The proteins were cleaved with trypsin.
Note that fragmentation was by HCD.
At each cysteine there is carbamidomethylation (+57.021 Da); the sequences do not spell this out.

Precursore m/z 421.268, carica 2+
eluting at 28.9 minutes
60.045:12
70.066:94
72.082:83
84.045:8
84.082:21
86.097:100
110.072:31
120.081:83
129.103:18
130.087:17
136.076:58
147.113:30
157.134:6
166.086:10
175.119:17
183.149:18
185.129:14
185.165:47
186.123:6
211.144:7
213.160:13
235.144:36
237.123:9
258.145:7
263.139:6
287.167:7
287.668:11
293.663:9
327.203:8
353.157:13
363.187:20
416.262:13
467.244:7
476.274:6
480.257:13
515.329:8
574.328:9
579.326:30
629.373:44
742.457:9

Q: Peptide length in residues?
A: The peptide has 7 residues.

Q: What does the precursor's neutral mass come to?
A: Computed: 840.521 Da. Method: (m/z − 1.00728) × 2.

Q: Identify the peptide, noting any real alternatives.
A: VLNVLQR (98%)

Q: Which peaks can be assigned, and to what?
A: 72.082 imm V, 84.045 imm Q-NH3, 86.097 imm L/I, 175.119 y1, 185.165 a2, 213.160 b2, 327.203 b3, 416.262 y3, 515.329 y4, 629.373 y5, 742.457 y6

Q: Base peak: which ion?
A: Assignment for m/z 86.097: imm L/I, i.e. the immonium ion of leucine or isoleucine.

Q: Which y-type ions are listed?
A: y1, y3, y4, y5 and y6.

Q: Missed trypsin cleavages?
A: Missed sites: 0.